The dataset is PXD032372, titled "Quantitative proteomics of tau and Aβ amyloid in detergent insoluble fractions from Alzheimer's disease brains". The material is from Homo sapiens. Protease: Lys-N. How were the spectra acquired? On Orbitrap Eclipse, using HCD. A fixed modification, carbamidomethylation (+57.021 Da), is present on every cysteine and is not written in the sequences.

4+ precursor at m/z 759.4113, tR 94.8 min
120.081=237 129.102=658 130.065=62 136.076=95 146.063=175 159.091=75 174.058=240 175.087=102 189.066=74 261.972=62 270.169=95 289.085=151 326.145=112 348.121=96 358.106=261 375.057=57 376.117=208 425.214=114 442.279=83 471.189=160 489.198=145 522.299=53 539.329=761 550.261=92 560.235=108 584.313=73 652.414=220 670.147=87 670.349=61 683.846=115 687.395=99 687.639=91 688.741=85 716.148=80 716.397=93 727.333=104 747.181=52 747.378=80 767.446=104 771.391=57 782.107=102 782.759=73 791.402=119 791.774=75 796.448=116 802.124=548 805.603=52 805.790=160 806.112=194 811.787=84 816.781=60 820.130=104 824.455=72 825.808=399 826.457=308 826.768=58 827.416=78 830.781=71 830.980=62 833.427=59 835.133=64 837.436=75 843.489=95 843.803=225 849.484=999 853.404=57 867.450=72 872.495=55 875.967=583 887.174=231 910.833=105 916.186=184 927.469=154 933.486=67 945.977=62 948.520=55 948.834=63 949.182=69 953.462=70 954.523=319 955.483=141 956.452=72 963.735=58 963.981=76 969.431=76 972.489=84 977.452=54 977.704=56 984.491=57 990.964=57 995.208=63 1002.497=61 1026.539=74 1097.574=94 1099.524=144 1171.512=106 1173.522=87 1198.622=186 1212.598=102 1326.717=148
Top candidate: [Acetyl]-MDSLAAPQDRLVEQLLSPRTQAQRRL (confidence 90%)
Mods: acetylation on the N-terminus | Elemental formula: C128H220N42O41S | Monoisotopic mass: 3033.6142 Da | Mass error: +0.6 ppm | Share of listed intensity explained: 35% | Backbone bonds with an ion: 10 of 25 | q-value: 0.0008 | Taxon: Homo sapiens | Neutral mass: 3033.616 Da | Residues whose order the peaks leave open: P7-D9, R10-V12, E13-S17, P18-R19, T20-L26
Peak annotations:
| m/z | ion |
|---|---|
| 146.063 | a1 |
| 174.058 | b1 |
| 289.085 | b2 |
| 348.121 | a3 |
| 358.106 | b3-H2O |
| 376.117 | b3 |
| 471.189 | b4-H2O |
| 489.198 | b4 |
| 560.235 | b5 |
| 670.349 | b12^2+ |
| 687.395 | y24^4+ |
| 688.741 | y17^3+ |
| 716.148 | y25^4+ |
| 716.397 | y25^4+ 13C |
| 802.124 | y20^3+ |
| 825.808 | y21^3+ |
| 849.484 | y22^3+ |
| 872.495 | y7 |
| 887.174 | y23^3+ |
| 916.186 | y24^3+ |
| 954.523 | y25^3+ |
| 955.483 | b17^2+ |